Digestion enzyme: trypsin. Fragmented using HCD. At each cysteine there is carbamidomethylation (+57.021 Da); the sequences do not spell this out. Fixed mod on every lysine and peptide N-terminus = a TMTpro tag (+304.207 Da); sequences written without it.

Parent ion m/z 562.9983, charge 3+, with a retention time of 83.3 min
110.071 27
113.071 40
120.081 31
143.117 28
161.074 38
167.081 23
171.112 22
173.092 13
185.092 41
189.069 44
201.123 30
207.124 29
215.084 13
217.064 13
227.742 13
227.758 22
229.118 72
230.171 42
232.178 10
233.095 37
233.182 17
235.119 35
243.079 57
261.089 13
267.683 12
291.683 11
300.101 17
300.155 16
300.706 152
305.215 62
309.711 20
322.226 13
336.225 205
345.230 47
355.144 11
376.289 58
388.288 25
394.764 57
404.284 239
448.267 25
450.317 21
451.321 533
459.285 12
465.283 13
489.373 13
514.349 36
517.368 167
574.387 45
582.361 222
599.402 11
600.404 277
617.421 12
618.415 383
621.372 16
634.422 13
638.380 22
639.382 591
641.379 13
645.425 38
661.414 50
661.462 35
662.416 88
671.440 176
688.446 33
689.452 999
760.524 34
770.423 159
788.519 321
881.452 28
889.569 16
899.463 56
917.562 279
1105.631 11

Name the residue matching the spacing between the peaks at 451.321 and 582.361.
The spacing comes out at 131.040. That corresponds to methionine (M), residue mass 131.040.

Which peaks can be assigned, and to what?
451.32: y1
582.36: y2
291.68: y2^2
639.38: y3
770.42: y4
899.46: y5
404.28: b1
517.37: b2
618.42: b3
689.45: b4
788.52: b5
917.56: b6
1105.63: b8
621.37: y3-H2O
881.45: y5-H2O
600.40: b3-H2O
671.44: b4-H2O
376.29: a1
489.37: a2
760.52: a5
889.57: a6
143.12: internal-AV-CO
161.07: internal-MG-CO
171.11: internal-AV
173.09: internal-TA
189.07: internal-MG
201.12: internal-VE-CO
229.12: internal-VE
233.10: internal-EM-CO
243.08: internal-EM-H2O
261.09: internal-EM
300.16: internal-AVE
305.22: intact tag

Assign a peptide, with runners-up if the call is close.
{"VLTAVEMGMK": "99%"}

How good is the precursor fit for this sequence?
The calculated m/z comes out at 562.9975, for an error of +1.5 ppm.

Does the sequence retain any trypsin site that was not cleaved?
There are none.

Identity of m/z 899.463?
Ion y5 is the peak at m/z 899.463: the last 5 residues (EMGMK), charge 1+.

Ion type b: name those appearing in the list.
b1, b2, b3, b4, b5, b6 and b8.